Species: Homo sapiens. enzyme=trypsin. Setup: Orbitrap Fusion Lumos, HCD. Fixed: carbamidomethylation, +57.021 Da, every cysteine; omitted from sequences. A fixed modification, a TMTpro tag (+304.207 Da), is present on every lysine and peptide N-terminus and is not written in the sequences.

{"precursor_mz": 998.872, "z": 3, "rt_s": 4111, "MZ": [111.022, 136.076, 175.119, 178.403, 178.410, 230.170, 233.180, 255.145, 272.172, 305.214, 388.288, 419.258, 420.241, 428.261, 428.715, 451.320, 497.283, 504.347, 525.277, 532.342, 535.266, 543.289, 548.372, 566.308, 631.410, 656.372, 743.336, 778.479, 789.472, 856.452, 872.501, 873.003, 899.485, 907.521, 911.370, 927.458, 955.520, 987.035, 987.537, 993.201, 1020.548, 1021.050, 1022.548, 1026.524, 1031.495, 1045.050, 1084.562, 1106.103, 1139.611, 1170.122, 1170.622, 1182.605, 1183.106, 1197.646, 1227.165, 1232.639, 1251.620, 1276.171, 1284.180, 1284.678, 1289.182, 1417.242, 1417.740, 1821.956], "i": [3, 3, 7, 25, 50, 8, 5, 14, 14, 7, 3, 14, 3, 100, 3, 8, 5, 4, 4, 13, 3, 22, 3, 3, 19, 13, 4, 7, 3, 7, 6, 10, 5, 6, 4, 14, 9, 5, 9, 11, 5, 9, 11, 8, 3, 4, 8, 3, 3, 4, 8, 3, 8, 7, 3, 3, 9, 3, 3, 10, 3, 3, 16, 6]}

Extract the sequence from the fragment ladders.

Given a precursor m/z of 998.872 and a charge of 3+, the neutral mass equals 2993.594 Da.

y series (read from the C-terminus; start 19.018, water plus a proton):
y1 175.119: +156.101 = R
y2 272.172: +97.053 = P
y 428.261: +156.089 = possibly R, or G + V
y 543.289: +115.028 = perhaps D
y 656.372: +113.083 = L/I
y 856.452: +200.080 = possibly A + E
y 955.520: +99.068 = V
y 1084.562: +129.042 = E
y 1197.646: +113.084 = L/I
MH+ minus the last y ion: 1796.96 = unidentified residues

b ions read from the N-terminal end; the starting point is a proton (1.007):
b1 419.258: +418.251 = N with the terminal +304.21
b2 532.342: +113.084 = L/I
b3 631.410: +99.068 = V
b4 778.479: +147.069 = F
b5 907.521: +129.042 = E
b6 1022.548: +115.027 = D
b8 1251.620: +229.072 = possibly D + N

b 1251.620 plus y 1197.646 differs from the neutral mass plus two protons by 546.34 = possibly K(+304.21) + N

These steps get as far as NLVFED[229.072 Da][546.34 Da]LEV[200.080 Da]L[115.028 Da][156.089 Da]PR, leaving the gaps open. I and L are not distinguished.

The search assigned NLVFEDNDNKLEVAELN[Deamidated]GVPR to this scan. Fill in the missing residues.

229.072: ND, 229.070 by calculation
546.34: NK[TMTpro], 546.345 by calculation
200.080: AE, 200.080 by calculation
115.028: N[Deamidated], 115.027 by calculation
156.089: GV, 156.090 by calculation
The whole peptide comes to 2993.596 Da, against 2993.594 measured.

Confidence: 0.99
Interpreted peaks: 175.119 y1; 255.145 y2-NH3; 272.172 y2; 305.214 whole tag; 419.258 b1; 428.261 y4; 504.347 a2; 532.342 b2; 543.289 y5; 631.410 b3; 656.372 y6; 778.479 b4; 856.452 y8; 872.501 y13++; 873.003 y13++ isotope; 899.485 b10++; 907.521 b5; 955.520 y9; 987.035 y15++; 987.537 y15++ isotope; 993.201 parent-NH3+++; 1020.548 b12++; 1021.050 b12++ isotope; 1022.548 b6; 1084.562 y10; 1170.122 b15++; 1170.622 b15++ isotope; 1182.605 y18++; 1197.646 y11; 1251.620 b8; 1284.180 b17++